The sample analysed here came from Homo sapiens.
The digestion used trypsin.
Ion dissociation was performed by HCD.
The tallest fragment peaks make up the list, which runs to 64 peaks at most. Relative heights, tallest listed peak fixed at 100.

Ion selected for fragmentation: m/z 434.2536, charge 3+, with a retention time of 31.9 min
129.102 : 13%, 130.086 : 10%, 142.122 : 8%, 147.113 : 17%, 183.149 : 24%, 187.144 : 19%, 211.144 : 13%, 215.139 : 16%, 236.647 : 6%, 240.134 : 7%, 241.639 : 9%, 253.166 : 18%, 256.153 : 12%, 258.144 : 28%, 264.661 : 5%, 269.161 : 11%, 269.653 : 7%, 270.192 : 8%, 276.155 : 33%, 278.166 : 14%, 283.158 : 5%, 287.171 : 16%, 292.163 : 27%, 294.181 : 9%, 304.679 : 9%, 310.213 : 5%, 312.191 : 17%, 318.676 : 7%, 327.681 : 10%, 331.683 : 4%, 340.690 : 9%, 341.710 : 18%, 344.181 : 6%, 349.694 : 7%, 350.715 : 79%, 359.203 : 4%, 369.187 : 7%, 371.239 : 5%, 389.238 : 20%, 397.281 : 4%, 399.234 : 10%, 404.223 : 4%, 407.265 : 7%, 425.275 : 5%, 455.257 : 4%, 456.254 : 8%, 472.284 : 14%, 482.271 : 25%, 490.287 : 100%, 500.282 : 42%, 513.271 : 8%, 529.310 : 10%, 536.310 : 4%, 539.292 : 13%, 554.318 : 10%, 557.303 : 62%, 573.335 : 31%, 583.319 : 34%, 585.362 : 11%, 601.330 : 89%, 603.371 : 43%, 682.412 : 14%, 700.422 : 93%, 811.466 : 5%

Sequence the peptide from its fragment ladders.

For the precursor at m/z 434.2536 in charge state 3+, the neutral mass is 1299.739 Da.

With water plus a proton (19.018) as the starting point, the y ladder from the C-terminus reads:
y1 147.113: +128.095 = K
y2 276.155: +129.042 = E
y3 389.238: +113.083 = L/I
y4 490.287: +101.049 = T
y5 603.371: +113.084 = L/I
y6 700.422: +97.051 = P
What is left from the last y ion to MH+: 600.32 = residues not identified by this step

b ions in order from the N-terminus, measured from a proton (1.007):
b2 270.192: +269.185 = a mass that would fit L/I + R
b3 399.234: +129.042 = E
b4 500.282: +101.048 = T
b5 601.330: +101.048 = T
b7 811.466: +210.136 = a mass that would fit L/I + P

Reading, N- to C-terminus: [gap 269.185]ETTPLTLEK (unresolved stretches are given as masses). I and L are not distinguished.

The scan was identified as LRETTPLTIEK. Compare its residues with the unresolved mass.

Gap 269.185 -> LR (269.185)
Whole peptide: calculated 1299.740 Da, measured 1299.739.

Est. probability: 0.99
Assigned peaks:
  490.29 y4
  700.42 y6
  601.33 b5
  350.72 y6²⁺
  603.37 y5
  500.28 b4
  583.32 b5-H2O
  276.16 y2
  573.34 a5
  258.14 y2-H2O
  292.16 b5-H2O²⁺
  482.27 b4-H2O
  183.15 internal PL-CO
  389.24 y3
  187.14 internal LT-CO
  341.71 y6-H2O²⁺
  253.17 b2-NH3
  312.19 internal TPL
  147.11 y1
  215.14 internal LT
  682.41 y6-H2O
  472.28 a4
  129.10 y1-H2O
  211.14 internal PL
  585.36 y5-H2O
  130.09 y1-NH3
  554.32 internal PLTIE
  399.23 b3
  241.64 b4-H2O²⁺
  294.18 internal TPL-H2O
  340.69 b6-H2O²⁺
  270.19 b2
  349.69 b6²⁺
  344.18 internal TIE
  811.47 b7
  425.28 internal PLTI
  371.24 a3